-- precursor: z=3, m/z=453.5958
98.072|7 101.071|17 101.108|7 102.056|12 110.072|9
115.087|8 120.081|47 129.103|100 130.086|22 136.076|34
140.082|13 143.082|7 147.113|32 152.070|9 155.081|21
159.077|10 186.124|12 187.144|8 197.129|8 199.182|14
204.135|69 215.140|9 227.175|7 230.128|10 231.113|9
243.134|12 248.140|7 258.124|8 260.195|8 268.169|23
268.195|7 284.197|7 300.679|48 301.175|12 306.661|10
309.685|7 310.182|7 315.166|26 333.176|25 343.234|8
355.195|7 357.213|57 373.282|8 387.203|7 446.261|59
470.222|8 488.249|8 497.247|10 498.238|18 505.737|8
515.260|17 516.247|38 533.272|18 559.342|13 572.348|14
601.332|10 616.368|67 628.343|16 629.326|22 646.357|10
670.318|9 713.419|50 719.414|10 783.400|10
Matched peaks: 147.113: y1+ +K | 204.135: y2+ +G | 333.176: y3+ +E | 446.261: y4+ +L | 559.342: y5+ +I | 616.368: y6+ +G | 713.419: y7+ +P | 357.213: y7++ | 533.272: b4+ | 646.357: b5+ +I | 129.103: y1-H2O+ | 130.086: y1-NH3+ | 186.124: y2-H2O+ | 315.166: y3-H2O+ | 258.124: b2-H2O+ | 387.203: b3-NH3+ | 515.260: b4-H2O+ | 516.247: b4-NH3+ | 628.343: b5-H2O+ | 629.326: b5-NH3+ | 783.400: b7-NH3+ | 101.071: a1+ | 248.140: a2+ | 155.081: int PG | 199.182: int IL-CO | 215.140: int EI-CO | 227.175: int IL | 243.134: int EI | 284.197: int GIL | 101.108: imm. K | 102.056: imm. E | 120.081: imm. F
Candidate: QFKEIPGILEGK (confidence 0.99)
Mods: none; Formula: C63H103N15O18; Theoretical neutral mass: 1357.7606 Da; Error: +3.7 ppm; Cleavages seen: 8 of 11; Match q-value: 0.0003; Species: Anaerostipes caccae

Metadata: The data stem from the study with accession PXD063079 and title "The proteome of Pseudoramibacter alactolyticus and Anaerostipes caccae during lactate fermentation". Organisms in this study: Anaerostipes caccae and Pseudoramibacter alactolyticus. Sample conditions: material: cells; time: mid-exponential phase. For digestion, trypsin was used. Tandem mass spectra were obtained on Q Exactive by means of HCD fragmentation.